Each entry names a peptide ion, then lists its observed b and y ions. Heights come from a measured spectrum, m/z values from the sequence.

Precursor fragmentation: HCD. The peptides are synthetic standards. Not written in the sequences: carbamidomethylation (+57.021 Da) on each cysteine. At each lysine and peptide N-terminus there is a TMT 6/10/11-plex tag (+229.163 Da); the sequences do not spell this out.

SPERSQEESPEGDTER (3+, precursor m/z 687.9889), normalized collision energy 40
175.119 85 y(1)
304.162 9 y(2)
317.202 36 b(1)
350.203 14 b(4)++
393.719 5 b(5)++
402.180 12 y(7)++
405.209 100 y(3)
445.696 1 y(8)++
457.748 5 b(6)++
520.236 4 y(4)
522.270 19 b(7)++
543.298 26 b(3)
577.258 38 y(5)
586.791 30 b(8)++
630.307 35 b(9)++
678.833 4 b(10)++
706.300 16 y(6)
743.355 28 b(11)++
760.335 13 y(13)++
771.865 15 b(12)++
803.353 55 y(7)
829.379 75 b(13)++
873.382 25 y(15)++
879.903 5 b(14)++
890.385 42 y(8)
944.424 20 b(15)++
1019.428 22 y(9)
1043.532 2 b(7)
1148.470 13 y(10)
1172.574 6 b(8)
1276.529 4 y(11)
1363.561 11 y(12)

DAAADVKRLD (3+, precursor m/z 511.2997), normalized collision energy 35
134.045 2 y(1)
247.129 2 y(2)
345.197 8 b(1)
380.748 1 y(4)++
403.230 1 y(3)
416.234 8 b(2)
430.282 100 y(5)++
487.271 13 b(3)
487.795 4 y(6)++
523.314 2 y(7)++
558.308 9 b(4)
558.832 6 y(8)++
565.335 13 b(7)++
594.351 17 y(9)++
673.335 55 b(5)
772.404 1 b(6)

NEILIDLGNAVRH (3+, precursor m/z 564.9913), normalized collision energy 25
156.077 29 y(1)
241.645 2 y(4)++
298.667 7 y(5)++
312.178 13 y(2)
327.178 14 y(6)++
383.720 40 y(7)++
411.246 22 y(3)
441.233 23 y(8)++
473.256 16 b(2)
482.283 16 y(4)
497.775 17 y(9)++
554.317 5 y(10)++
586.340 61 b(3)
596.326 32 y(5)
653.348 100 y(6)
699.424 95 b(4)
766.432 20 y(7)
769.449 42 b(12)++
812.508 19 b(5)
881.459 45 y(8)
927.535 63 b(6)
994.543 11 y(9)
1040.619 3 b(7)
1097.640 3 b(8)
1107.627 2 y(10)

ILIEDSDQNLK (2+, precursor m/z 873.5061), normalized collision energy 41
343.254 100 b(1)
376.276 44 y(1)
456.338 77 b(2)
489.360 19 y(2)
569.422 24 b(3)
603.403 12 y(3)
698.465 13 b(4)
731.461 15 y(4)
813.492 21 b(5)
846.488 3 y(5)
900.524 4 b(6)
933.520 8 y(6)
1015.551 14 b(7)
1048.547 4 y(7)
1143.609 4 b(8)
1177.590 4 y(8)
1257.652 4 b(9)
1290.674 2 y(9)
1403.758 2 y(10)

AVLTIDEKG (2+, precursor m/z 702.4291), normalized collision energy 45
301.207 100 b(1)
400.276 60 b(2)
433.297 16 y(2)
513.360 26 b(3)
562.340 18 y(3)
614.407 14 b(4)
677.367 7 y(4)
727.492 2 b(5)
790.451 4 y(5)
842.518 7 b(6)
891.498 3 y(6)
1004.583 2 y(7)

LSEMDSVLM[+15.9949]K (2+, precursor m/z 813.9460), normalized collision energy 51
343.254 94 b(1)
376.276 31 y(1)
430.286 61 b(2)
559.329 71 b(3)
690.369 18 b(4)
805.396 100 b(5)
892.428 24 b(6)
991.497 3 b(7)

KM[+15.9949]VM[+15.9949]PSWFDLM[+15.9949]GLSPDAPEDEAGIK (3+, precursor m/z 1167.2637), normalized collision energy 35
367.735 2 b(2)++
376.276 60 y(1)
417.270 3 b(3)++
489.360 13 y(2)
490.787 7 b(4)++
544.295 11 y(8)++
546.381 51 y(3)
579.814 4 y(9)++
582.830 8 b(6)++
587.428 15 b(1)
617.418 39 y(4)
675.869 9 b(7)++
685.854 9 y(11)++
734.464 5 b(2)
746.461 42 y(5)
749.404 5 b(8)++
806.917 42 b(9)++
833.532 11 b(3)
861.488 25 y(6)
863.459 19 b(10)++
936.977 7 b(11)++
965.487 12 b(12)++
980.567 12 b(4)
990.531 18 y(7)
1022.030 4 b(13)++
1065.546 2 b(14)++
1087.583 100 y(8)
1158.620 55 y(9)
1164.652 3 b(6)
1255.630 2 b(18)++
1273.647 13 y(10)
1350.731 3 b(7)
1370.700 77 y(11)
1457.732 31 y(12)
1570.816 2 y(13)
1612.827 5 b(9)
1627.838 8 y(14)